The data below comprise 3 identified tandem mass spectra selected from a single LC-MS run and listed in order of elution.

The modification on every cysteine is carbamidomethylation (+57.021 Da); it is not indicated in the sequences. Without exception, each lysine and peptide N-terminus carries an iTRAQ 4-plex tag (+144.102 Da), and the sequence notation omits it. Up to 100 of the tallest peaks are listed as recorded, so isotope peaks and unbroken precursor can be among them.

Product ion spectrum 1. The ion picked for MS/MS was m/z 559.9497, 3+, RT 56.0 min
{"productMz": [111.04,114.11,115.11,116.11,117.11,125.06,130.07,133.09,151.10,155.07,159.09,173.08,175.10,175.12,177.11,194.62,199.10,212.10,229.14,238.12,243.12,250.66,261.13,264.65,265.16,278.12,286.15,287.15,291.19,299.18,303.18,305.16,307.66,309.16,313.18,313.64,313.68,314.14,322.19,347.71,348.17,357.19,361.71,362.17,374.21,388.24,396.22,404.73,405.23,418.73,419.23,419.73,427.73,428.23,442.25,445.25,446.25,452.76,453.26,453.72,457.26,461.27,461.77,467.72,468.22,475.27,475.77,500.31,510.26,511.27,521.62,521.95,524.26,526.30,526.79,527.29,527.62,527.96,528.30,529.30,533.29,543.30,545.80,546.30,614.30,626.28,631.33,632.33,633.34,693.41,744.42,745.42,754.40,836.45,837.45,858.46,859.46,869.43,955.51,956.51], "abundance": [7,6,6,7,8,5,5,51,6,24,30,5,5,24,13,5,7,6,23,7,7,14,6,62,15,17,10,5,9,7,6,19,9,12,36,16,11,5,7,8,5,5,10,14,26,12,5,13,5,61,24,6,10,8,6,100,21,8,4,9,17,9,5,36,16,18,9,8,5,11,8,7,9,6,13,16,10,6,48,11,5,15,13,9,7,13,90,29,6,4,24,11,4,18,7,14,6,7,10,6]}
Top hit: SRS(+79.97)APPNLWAAQR 0.95
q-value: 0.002
Peaks accounted for:
y4	445.25
y5	631.33
b4-H3PO4²⁺	264.65
b7-H3PO4²⁺	418.73
b4-H3PO4	528.30
b5-H3PO4²⁺	313.18
b7²⁺	467.72
immonium W	159.09
y5 isotope	632.33
y3	374.21
y6	744.42
b7-H3PO4²⁺ isotope	419.23
y1	175.12
b3-H3PO4²⁺	229.14
y4 isotope	446.25
b7-H3PO4	836.45
b8-H3PO4²⁺	475.27
b3-H3PO4	457.26
b3²⁺	278.12
b7²⁺ isotope	468.22
p-H3PO4³⁺	527.29
b4²⁺	313.64
b4-H3PO4²⁺ isotope	265.16
y7	858.46
b5²⁺	362.17
b4	626.28
y9²⁺	526.79
b2	388.24
int PPN	309.16
int PNLW	511.27
b5-H3PO4²⁺ isotope	313.68
b4-H3PO4 isotope	529.30
y6 isotope	745.42
b6-H3PO4²⁺	361.71
y8	955.51
p-H3PO4³⁺ isotope	527.62
y2-NH3	286.15
y5-NH3²⁺	307.66
b8-H3PO4²⁺ isotope	475.77
b8²⁺	524.26
y4-NH3	428.23
reporter ion	117.11
reporter ion	116.11
b7-H3PO4 isotope	837.45
y5-NH3	614.30
y5 2nd isotope	633.34
y7 isotope	859.46
int PN	212.10
y8 isotope	956.51
reporter ion	115.11
reporter ion	114.11
y2	303.18
int LWAA	442.25
p-H3PO4³⁺ 2nd isotope	527.96
b7-H3PO4²⁺ 2nd isotope	419.73
y3-NH3	357.19
b2²⁺	194.62
b4²⁺ isotope	314.14

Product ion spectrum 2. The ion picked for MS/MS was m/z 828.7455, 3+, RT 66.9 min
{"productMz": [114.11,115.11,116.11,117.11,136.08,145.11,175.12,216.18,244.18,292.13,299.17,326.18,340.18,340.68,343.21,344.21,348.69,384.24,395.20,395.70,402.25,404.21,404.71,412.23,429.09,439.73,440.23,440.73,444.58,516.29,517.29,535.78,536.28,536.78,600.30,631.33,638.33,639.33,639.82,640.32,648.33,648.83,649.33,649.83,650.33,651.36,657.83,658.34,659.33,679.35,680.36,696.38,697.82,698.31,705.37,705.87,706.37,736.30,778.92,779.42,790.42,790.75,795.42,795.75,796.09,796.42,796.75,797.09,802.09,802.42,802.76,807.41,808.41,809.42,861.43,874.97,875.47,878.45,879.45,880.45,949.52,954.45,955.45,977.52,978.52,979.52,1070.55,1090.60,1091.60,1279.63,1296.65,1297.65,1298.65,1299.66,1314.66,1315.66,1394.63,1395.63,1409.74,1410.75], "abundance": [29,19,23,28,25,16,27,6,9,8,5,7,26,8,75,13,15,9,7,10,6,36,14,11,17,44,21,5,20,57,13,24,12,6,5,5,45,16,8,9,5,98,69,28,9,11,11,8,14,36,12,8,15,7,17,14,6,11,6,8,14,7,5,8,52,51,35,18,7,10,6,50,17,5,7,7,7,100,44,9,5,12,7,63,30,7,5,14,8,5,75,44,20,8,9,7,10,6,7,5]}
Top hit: VGTNYQAVIPECKPES(+79.97)PAR 0.99
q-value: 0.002
Peaks accounted for:
b7	878.45
y10-H3PO4²⁺	648.83
y10-H3PO4	1296.65
y3	343.21
y10-H3PO4²⁺ isotope	649.33
b8	977.52
b4	516.29
p-H3PO4³⁺	796.09
p-H3PO4³⁺ isotope	796.42
b6	807.41
y6-H3PO4	638.33
b7 isotope	879.45
y10-H3PO4 isotope	1297.65
b5	679.35
p-H3PO4³⁺ 2nd isotope	796.75
b8 isotope	978.52
reporter ion	114.11
y10-H3PO4²⁺ 2nd isotope	649.83
reporter ion	117.11
y1	175.12
immonium Y	136.08
y8-H3PO4²⁺	535.78
reporter ion	116.11
y10-H3PO4 2nd isotope	1298.65
reporter ion	115.11
p-H3PO4³⁺ 3rd isotope	797.09
b6 isotope	808.41
y11-H3PO4²⁺	705.37
cleaved tag	145.11
y6-H3PO4 isotope	639.33
y10²⁺	697.82
int PECK	659.33
y11-H3PO4²⁺ isotope	705.87
b9	1090.60
b4 isotope	517.29
y3 isotope	344.21
y8-H3PO4²⁺ isotope	536.28
b5 isotope	680.36
a5	651.36
y6	736.30
y4-H3PO4	412.23
y10	1394.63
b3-H2O	384.24
b1	244.18
b7 2nd isotope	880.45
y6-H3PO4 2nd isotope	640.32
y10-H3PO4²⁺ 3rd isotope	650.33
int YQ	292.13
b9 isotope	1091.60
a6	779.42
y10-H3PO4 3rd isotope	1299.66
y3-NH3	326.18
y10²⁺ isotope	698.31
b13²⁺ isotope	875.47
b13²⁺	874.97
b8 2nd isotope	979.52
y11-H3PO4	1409.74
a1	216.18
y10 isotope	1395.63
y11-H3PO4²⁺ 2nd isotope	706.37
b3	402.25
y8-H3PO4²⁺ 2nd isotope	536.78
y11-H3PO4 isotope	1410.75
b6 2nd isotope	809.42
a8	949.52
y8-H3PO4	1070.55
y9-H3PO4²⁺	600.30
int QAV	299.17

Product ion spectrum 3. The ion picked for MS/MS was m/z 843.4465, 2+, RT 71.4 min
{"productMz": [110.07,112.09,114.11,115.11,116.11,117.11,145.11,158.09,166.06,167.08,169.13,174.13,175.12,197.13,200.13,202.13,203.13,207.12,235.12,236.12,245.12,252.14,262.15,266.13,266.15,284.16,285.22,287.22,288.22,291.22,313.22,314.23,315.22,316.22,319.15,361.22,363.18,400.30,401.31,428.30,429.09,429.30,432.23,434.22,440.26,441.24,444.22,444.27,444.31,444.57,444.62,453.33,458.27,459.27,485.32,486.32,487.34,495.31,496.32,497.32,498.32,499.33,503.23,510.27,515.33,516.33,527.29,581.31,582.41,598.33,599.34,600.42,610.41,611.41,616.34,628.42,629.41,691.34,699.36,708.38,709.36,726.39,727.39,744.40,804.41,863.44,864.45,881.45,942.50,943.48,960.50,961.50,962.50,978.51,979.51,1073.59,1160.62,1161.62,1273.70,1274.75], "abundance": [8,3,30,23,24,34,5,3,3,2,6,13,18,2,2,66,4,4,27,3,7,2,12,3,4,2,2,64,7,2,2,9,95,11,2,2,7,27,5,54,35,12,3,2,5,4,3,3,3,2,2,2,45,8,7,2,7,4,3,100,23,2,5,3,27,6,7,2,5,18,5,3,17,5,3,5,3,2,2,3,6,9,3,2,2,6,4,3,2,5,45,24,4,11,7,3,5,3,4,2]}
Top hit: GILSLPHQAS(+79.97)PVSR 0.98
Peaks accounted for:
b4-H2O	497.32
b2	315.22
b1	202.13
a2	287.22
b3	428.30
y9-H3PO4	960.50
y4	458.27
reporter ion	117.11
reporter ion	114.11
a3	400.30
b4	515.33
int PH	235.12
reporter ion	116.11
y9-H3PO4 isotope	961.50
reporter ion	115.11
b4-H2O isotope	498.32
y1	175.12
y6-H3PO4	598.33
b5-H2O	610.41
a1	174.13
y2	262.15
b3 isotope	429.30
b2 isotope	316.22
y7-H3PO4	726.39
y4 isotope	459.27
immonium H	110.07
a4	487.34
y5-H3PO4	527.29
int PHQ	363.18
y2-NH3	245.12
a2 isotope	288.22
y8-H3PO4	863.44
int PV-CO	169.13
b4 isotope	516.33
b5-H2O isotope	611.41
b5	628.42
y6-H3PO4 isotope	599.34
cleaved tag	145.11
y4-H2O	440.26
y11-H3PO4	1160.62
a3 isotope	401.31
y4-NH3	441.24
int PH-CO	207.12
y12-H3PO4	1273.70
y9-H3PO4 2nd isotope	962.50
b1 isotope	203.13
int PVS-H2O	266.15
y8-H3PO4 isotope	864.45
y7-H3PO4 isotope	727.39
y8-H3PO4²⁺	432.23
int HQ	266.13
y11-H3PO4 isotope	1161.62
immonium R-NH3	112.09
int PH isotope	236.12
y1-NH3	158.09
y10-H3PO4	1073.59
a5	600.42
b5 isotope	629.41
int PV	197.13
y3	361.22
int PVS	284.16
b4-H2O 2nd isotope	499.33
int PHQA	434.22

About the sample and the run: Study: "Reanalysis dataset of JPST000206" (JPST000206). The sample was obtained from Homo sapiens. IMAC phosphopeptide enrichment, iTRAQ labelling (metastatic 116/117, parent 114/115), SCX fractionation, reversed-phase LC-MS/MS on LTQ Orbitrap Velos with HCD or CID fragmentation. Sample conditions: strain: HCT116; material: cells; extract: IMAC phosphopeptide enrichment; itraq mix: metastatic clone (116, 117) and non-metastatic parent clone (114, 115). Proteins were subjected to digestion with trypsin. Run on LTQ Orbitrap Velos.